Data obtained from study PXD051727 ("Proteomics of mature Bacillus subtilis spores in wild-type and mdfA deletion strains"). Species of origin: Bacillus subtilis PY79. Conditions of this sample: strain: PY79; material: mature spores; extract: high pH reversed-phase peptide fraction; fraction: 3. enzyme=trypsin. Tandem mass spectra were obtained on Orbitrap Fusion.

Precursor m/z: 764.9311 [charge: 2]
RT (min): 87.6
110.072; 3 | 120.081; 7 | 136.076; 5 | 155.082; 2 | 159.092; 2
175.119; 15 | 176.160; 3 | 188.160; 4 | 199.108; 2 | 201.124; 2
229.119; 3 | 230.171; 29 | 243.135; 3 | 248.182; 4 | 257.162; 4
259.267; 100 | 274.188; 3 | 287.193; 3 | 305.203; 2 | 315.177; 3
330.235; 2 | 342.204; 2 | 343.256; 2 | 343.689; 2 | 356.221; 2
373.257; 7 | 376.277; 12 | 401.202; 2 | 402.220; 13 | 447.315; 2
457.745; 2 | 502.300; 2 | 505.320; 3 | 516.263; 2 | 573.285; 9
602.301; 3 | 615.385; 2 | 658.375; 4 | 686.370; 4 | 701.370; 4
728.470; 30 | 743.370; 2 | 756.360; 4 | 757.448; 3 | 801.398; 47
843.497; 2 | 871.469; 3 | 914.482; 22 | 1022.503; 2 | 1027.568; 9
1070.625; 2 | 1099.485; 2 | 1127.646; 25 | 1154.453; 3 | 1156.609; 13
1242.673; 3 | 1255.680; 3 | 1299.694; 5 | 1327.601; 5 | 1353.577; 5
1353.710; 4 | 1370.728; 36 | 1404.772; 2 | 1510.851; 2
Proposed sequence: [+229.1629]-GDGGGIDLLEVVR
Probability correct: 0.99
Modified residues: a TMT 6/10/11-plex tag on the N-terminus
Molecular formula: C63[13C]4H114N17[15N]O22
Theoretical neutral mass: 1527.8460 Da
Precursor mass error: +1.1 ppm
Bonds covered: 12 of 12
From protein: NAD-dependent malic enzyme 3 (malS, O34389)
Protein positions: 372-384
Taxon: Bacillus subtilis
Fragment assignments: 175.119 [y1] | 201.124 [int(ID-CO)] | 229.119 [int(ID)] | 230.171 [tag ion] | 243.135 [int(LE)] | 257.162 [y2-NH3] | 274.188 [y2] | 287.193 [b1] | 342.204 [int(IDL)] | 356.221 [int(LLE)] | 373.257 [y3] | 402.220 [b2] | 502.300 [y4] | 516.263 [b4] | 573.285 [b5] | 615.385 [y5] | 658.375 [a6] | 686.370 [b6] | 728.470 [y6] | 801.398 [b7] | 843.497 [y7] | 914.482 [b8] | 1027.568 [b9] | 1070.625 [y10] | 1127.646 [y11] | 1156.609 [b10] | 1242.673 [y12] | 1255.680 [b11]